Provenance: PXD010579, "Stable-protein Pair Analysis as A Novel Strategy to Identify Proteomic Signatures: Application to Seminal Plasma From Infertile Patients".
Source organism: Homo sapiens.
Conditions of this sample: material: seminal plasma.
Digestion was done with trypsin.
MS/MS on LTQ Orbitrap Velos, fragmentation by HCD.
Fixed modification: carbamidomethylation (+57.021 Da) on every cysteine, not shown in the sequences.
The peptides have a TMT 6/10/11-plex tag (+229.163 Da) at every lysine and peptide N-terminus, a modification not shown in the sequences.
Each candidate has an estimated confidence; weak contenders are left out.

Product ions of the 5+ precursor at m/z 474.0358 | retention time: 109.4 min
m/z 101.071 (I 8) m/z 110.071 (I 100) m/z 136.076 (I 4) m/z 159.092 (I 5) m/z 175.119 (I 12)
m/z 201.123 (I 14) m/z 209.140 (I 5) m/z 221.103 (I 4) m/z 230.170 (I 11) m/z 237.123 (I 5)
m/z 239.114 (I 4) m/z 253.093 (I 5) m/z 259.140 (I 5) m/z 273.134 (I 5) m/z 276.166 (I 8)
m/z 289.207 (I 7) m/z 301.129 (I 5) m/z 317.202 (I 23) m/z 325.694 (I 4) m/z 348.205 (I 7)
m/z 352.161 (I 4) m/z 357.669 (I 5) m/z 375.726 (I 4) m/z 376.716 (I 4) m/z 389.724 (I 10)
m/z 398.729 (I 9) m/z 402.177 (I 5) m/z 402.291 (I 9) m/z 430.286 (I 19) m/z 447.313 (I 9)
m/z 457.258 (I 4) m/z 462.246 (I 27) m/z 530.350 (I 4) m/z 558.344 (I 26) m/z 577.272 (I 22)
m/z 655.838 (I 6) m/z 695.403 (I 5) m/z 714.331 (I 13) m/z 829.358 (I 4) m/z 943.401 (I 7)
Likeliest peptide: SIQHTYHVDINDHDWTR
Certainty: very strong
Chemical formula: C101[13C]4H153N30[15N]O32
Theoretical neutral mass: 2365.1402 Da
Cleavages seen: 13 of 16
Protein: Semenogelin-2 (SEMG2, Q02383)
Neutral mass: 2365.143 Da
Interpreted peaks:
m/z 101.071 (I 8)[immonium Q] m/z 110.071 (I 100)[immonium H] m/z 136.076 (I 4)[immonium Y] m/z 159.092 (I 5)[immonium W] m/z 175.119 (I 12)[y1]
m/z 201.123 (I 14)[none] m/z 209.140 (I 5)[none] m/z 221.103 (I 4)[int HT-H2O] m/z 230.170 (I 11)[tag ion] m/z 237.123 (I 5)[none]
m/z 239.114 (I 4)[int HT] m/z 253.093 (I 5)[int DH] m/z 259.140 (I 5)[y2-NH3] m/z 273.134 (I 5)[int YH-CO] m/z 276.166 (I 8)[y2]
m/z 289.207 (I 7)[a1] m/z 301.129 (I 5)[int YH] m/z 317.202 (I 23)[b1] m/z 325.694 (I 4)[none] m/z 348.205 (I 7)[b4++]
m/z 352.161 (I 4)[int HVD] m/z 357.669 (I 5)[y5++] m/z 375.726 (I 4)[none] m/z 376.716 (I 4)[none] m/z 389.724 (I 10)[b5-H2O++]
m/z 398.729 (I 9)[b5++] m/z 402.177 (I 5)[int HTY] m/z 402.291 (I 9)[a2] m/z 430.286 (I 19)[b2] m/z 447.313 (I 9)[none]
m/z 457.258 (I 4)[none] m/z 462.246 (I 27)[y3] m/z 530.350 (I 4)[a3] m/z 558.344 (I 26)[b3] m/z 577.272 (I 22)[y4]
m/z 655.838 (I 6)[b9++] m/z 695.403 (I 5)[b4] m/z 714.331 (I 13)[y5] m/z 829.358 (I 4)[y6] m/z 943.401 (I 7)[y7]